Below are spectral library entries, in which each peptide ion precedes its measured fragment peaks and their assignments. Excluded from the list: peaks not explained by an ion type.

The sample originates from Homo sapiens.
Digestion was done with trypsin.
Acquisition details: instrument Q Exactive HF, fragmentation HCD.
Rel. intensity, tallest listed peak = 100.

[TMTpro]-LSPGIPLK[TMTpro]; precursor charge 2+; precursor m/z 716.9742
(155.0816, 2) (internal PG)
(242.1141, 3) (internal SPG)
(268.1654, 2) (internal PGI)
(305.2147, 16) (intact tag)
(355.1985, 2) (internal SPGI)
(365.2188, 1) (internal PGIP)
(390.3039, 15) (a1)
(418.2989, 42) (b1)
(451.3205, 30) (y1)
(477.3363, 4) (a2)
(487.3199, 3) (b2-H2O)
(505.3310, 39) (b2)
(564.4050, 4) (y2)
(574.3893, 2) (a3)
(584.3680, 1) (b3-H2O)
(631.4085, 2) (a4)
(643.4493, 1) (y3-H2O)
(659.4057, 22) (b4)
(661.4579, 100) (y3)
(744.4952, 22) (a5)
(772.4902, 35) (b5)
(774.5457, 2) (y4)
(831.5638, 3) (y5)
(928.6173, 21) (y6)
(982.6271, 3) (b7)
(1015.6492, 9) (y7)
Confidence: very strong, 99%

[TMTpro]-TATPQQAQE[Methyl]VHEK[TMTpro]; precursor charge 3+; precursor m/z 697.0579
(101.0715, 14) (Imm-Q)
(110.0717, 26) (Imm-H)
(198.1239, 2) (internal PQ-CO)
(200.1032, 7) (internal QA)
(226.1188, 19) (internal PQ)
(237.1347, 4) (internal VH)
(239.1139, 2) (internal HE-CO)
(244.1293, 2) (internal QE[Methyl]-CO)
(267.1091, 6) (internal HE)
(272.1239, 3) (internal QE[Methyl])
(305.2146, 9) (intact tag)
(328.1615, 4) (internal QQA)
(343.1614, 3) (internal AQE[Methyl])
(354.1773, 20) (internal PQQ)
(359.2144, 26) (y3++)
(366.1770, 2) (internal VHE)
(371.1927, 2) (internal QE[Methyl]V)
(378.2673, 2) (a1)
(380.1926, 2) (internal E[Methyl]VH)
(406.2626, 12) (b1)
(408.7486, 3) (y4++)
(425.2142, 7) (internal PQQA)
(451.3204, 40) (y1)
(459.2883, 2) (b2-H2O)
(477.2997, 17) (b2)
(480.2775, 2) (y5++)
(535.3039, 2) (y6-H2O++)
(535.7976, 4) (y6-NH3++)
(550.3527, 5) (a3)
(553.2735, 5) (internal PQQAQ)
(560.3376, 11) (b3-H2O)
(562.3525, 6) (y2-H2O)
(578.3476, 100) (b3)
(579.8244, 2) (y7++)
(580.3633, 45) (y2)
(691.3823, 4) (parent-NH3+++)
(717.4223, 57) (y3)
(755.4048, 3) (b11++)
(756.4107, 8) (y10++)
(775.4639, 3) (a5)
(803.4600, 25) (b5)
(816.4914, 18) (y4)
(819.9235, 3) (b12++)
(931.5168, 10) (b6)
(959.5500, 11) (y5)
(1002.5560, 12) (b7)
(1069.5945, 2) (y6-H2O)
(1070.5813, 5) (y6-NH3)
(1087.6102, 4) (y6)
(1130.6139, 10) (b8)
(1158.6470, 7) (y7)
(1269.6818, 2) (y8-NH3)
(1273.6697, 7) (b9)
(1286.7021, 2) (y8)
(1372.7399, 6) (b10)
(1511.8175, 5) (y10)
Confidence: strong, 90%

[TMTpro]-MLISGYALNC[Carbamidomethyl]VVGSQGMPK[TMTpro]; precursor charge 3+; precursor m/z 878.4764
(101.0715, 2) (Imm-Q)
(136.0759, 19) (Imm-Y)
(185.1287, 2) (internal AL)
(186.0874, 2) (internal QG)
(216.0980, 1) (internal SQ)
(228.1349, 2) (internal LN)
(232.1116, 3) (internal C[Carbamidomethyl]V-CO)
(255.1095, 2) (internal GSQ-H2O)
(260.1067, 3) (internal C[Carbamidomethyl]V)
(273.1195, 4) (internal GSQ)
(274.6902, 2) (y2++)
(275.0811, 5) (internal NC[Carbamidomethyl])
(299.1717, 2) (internal ALN)
(305.2147, 5) (intact tag)
(317.1287, 1) (internal QGM)
(330.1413, 4) (internal GSQG)
(359.1745, 1) (internal C[Carbamidomethyl]VV)
(374.1495, 3) (internal NC[Carbamidomethyl]V)
(379.1614, 2) (internal SGYA)
(388.1657, 2) (internal LNC[Carbamidomethyl])
(436.2553, 7) (b1)
(451.3206, 11) (y1)
(548.3735, 100) (y2)
(549.3380, 8) (b2)
(662.4240, 17) (b3)
(679.4156, 5) (y3)
(731.4474, 2) (b4-H2O)
(736.4360, 15) (y4)
(749.4561, 7) (b4)
(788.4697, 2) (b5-H2O)
(806.4780, 18) (b5)
(847.4725, 3) (y5-NH3)
(864.4965, 3) (y5)
(941.5463, 3) (a6)
(951.5253, 3) (y6)
(969.5423, 13) (b6)
(990.5411, 1) (y7-H2O)
(1008.5481, 9) (y7)
(1040.5786, 24) (b7)
(1107.6193, 4) (y8)
(1153.6639, 8) (b8)
(1267.7063, 4) (b9)
(1268.7090, 5) (b9 13C)
(1427.7433, 1) (b10)
(1526.7950, 1) (b11)
(1527.8021, 2) (b11 13C)
Confidence: very strong, 99%

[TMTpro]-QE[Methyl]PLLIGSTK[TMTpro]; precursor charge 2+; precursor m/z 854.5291
(211.1442, 4) (internal PL)
(305.2145, 31) (intact tag)
(324.2282, 6) (internal PLL)
(405.2783, 19) (a1)
(433.2732, 100) (b1)
(451.3202, 46) (y1)
(467.2882, 2) (internal E[Methyl]PLL)
(548.3365, 14) (a2)
(552.3719, 13) (y2)
(576.3318, 63) (b2)
(639.4001, 13) (y3)
(673.3847, 6) (b3)
(678.4061, 3) (y4-H2O)
(696.4218, 59) (y4)
(758.4741, 11) (a4)
(786.4692, 31) (b4)
(809.5094, 28) (y5)
(845.5278, 2) (parent-H2O++)
(846.0255, 4) (parent-H2O++ 13C)
(871.5582, 9) (a5)
(899.5536, 41) (b5)
(922.5907, 16) (y6)
(1012.6371, 23) (b6)
(1035.6796, 3) (y7)
(1069.6602, 5) (b7)
(1132.7278, 34) (y8)
(1156.6956, 3) (b8)
(1257.7493, 2) (b9)
(1275.7875, 7) (y9)
Confidence: strong, 90%

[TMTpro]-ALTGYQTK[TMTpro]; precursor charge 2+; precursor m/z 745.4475
(136.0761, 6) (Imm-Y)
(305.2146, 43) (intact tag)
(348.2570, 25) (a1)
(376.2519, 100) (b1)
(451.3205, 64) (y1)
(461.3417, 9) (a2)
(489.3363, 54) (b2)
(534.3583, 3) (y2-H2O)
(552.3687, 45) (y2)
(562.3883, 4) (a3)
(572.3741, 3) (b3-H2O)
(590.3845, 33) (b3)
(647.4061, 27) (b4)
(662.4188, 6) (y3-H2O)
(663.4002, 11) (y3-NH3)
(680.4276, 34) (y3)
(736.4431, 10) (parent-H2O++)
(736.9387, 10) (parent-NH3++)
(782.4756, 19) (a5)
(810.4708, 33) (b5)
(843.4919, 14) (y4)
(883.4924, 3) (y5-NH3)
(900.5125, 35) (y5)
(910.5368, 5) (a6)
(938.5285, 36) (b6)
(983.5504, 3) (y6-H2O)
(1001.5608, 36) (y6)
(1011.5790, 3) (a7)
(1021.5696, 4) (b7-H2O)
(1039.5791, 18) (b7)
(1114.6458, 23) (y7)
Confidence: very strong, 99%